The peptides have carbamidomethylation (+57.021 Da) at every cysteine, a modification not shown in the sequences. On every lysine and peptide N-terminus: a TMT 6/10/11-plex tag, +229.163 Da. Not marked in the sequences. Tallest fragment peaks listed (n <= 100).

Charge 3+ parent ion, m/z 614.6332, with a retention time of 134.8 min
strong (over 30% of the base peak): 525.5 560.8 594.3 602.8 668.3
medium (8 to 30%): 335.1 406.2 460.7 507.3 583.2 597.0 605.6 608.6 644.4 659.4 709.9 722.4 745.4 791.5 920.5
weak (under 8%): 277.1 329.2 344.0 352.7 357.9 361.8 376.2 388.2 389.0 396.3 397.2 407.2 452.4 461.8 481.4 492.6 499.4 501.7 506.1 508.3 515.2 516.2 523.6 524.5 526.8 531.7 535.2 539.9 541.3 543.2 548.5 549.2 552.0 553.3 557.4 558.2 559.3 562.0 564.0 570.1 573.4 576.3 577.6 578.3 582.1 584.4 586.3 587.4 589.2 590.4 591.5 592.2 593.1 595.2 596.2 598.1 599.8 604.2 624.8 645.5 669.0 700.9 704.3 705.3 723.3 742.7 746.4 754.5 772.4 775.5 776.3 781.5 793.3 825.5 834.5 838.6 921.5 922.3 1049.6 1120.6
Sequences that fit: {"LTAEFEEAQSTACR": "99%"}
PTMs: only the fixed ones
Molecular formula: C74[13C]4H125N20[15N]O28S
Theoretical neutral mass: 1840.8828 Da
Error: -2.7 ppm
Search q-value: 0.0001
Protein: Ribosome-binding protein 1 (Rrbp1, F1M853)
Observed mass: 1840.878 Da
Matched peaks:
335.1  y2
406.2  y3
407.2  y3+i
460.7  b6²⁺
507.3  y4
508.3  y4+i
525.5  b7²⁺
560.8  b8²⁺
576.3  y5-H2O
594.3  y5
595.2  y5+i
599.8  y10²⁺
608.6  precursor-H2O³⁺
644.4  b4
645.5  b4+i
659.4  b10-H2O²⁺
668.3  b10²⁺
704.3  y6-H2O
709.9  b11-H2O²⁺
722.4  y6
723.3  y6+i
745.4  b12-H2O²⁺
791.5  b5
793.3  y7
920.5  b6
921.5  b6+i
922.3  y8
1049.6  b7
1120.6  b8

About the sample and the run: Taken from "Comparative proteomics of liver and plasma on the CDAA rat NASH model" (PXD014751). Derived from Rattus norvegicus. Sample conditions: strain: Han Wistar (RjHan:WI); time: 12 weeks on diet; diet: CDAA and CSAA animals mixed in one TMT plex. The enzyme used for digestion was trypsin. The instrument was Orbitrap Fusion Lumos, and the fragmentation method was CID. Expect fragment mass errors of up to 0.5 m/z.